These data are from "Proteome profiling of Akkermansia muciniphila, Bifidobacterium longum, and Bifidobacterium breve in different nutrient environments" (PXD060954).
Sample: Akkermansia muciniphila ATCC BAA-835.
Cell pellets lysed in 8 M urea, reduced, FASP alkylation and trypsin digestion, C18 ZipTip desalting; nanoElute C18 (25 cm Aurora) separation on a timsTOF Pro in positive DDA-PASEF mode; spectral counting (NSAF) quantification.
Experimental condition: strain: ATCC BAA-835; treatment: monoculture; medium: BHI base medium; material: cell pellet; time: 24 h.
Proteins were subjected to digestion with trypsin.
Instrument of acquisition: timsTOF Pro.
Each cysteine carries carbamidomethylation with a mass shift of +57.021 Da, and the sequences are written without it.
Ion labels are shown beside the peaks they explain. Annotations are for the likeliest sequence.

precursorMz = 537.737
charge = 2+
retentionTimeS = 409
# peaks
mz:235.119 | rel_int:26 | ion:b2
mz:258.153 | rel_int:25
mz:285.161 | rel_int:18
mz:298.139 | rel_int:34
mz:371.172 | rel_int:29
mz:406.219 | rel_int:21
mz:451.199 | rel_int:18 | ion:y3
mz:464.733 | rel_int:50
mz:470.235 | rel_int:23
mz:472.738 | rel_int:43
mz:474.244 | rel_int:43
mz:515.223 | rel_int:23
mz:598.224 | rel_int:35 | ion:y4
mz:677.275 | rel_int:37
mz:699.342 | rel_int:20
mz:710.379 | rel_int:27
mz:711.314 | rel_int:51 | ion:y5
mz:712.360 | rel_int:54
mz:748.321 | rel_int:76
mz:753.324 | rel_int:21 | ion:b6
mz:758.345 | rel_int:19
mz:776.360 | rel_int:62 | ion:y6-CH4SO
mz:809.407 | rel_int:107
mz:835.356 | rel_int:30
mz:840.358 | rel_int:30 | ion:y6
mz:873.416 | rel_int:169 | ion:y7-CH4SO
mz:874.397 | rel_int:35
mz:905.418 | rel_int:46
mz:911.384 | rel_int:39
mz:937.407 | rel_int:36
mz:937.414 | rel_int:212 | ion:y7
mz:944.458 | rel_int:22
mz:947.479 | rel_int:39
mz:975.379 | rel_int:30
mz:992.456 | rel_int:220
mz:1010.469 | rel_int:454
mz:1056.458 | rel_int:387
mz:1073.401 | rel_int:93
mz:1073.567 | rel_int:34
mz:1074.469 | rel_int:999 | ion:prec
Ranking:
1) HPEIM[Oxidation]EM[Oxidation]R: 90%
PTMs: oxidation on M5 and oxidation on M7; Monoisotopic mass: 1073.4634 Da; Share of listed intensity explained: 43%; Cleavages seen: 6 of 7; Protein match: Succinate--CoA ligase [ADP-forming] subunit beta (sucC, B2UMH5); Protein positions: 233-240; Protein's organism: Akkermansia muciniphila; Neutral mass: 1073.459 Da; Order not fixed by the main ion series: M7-R8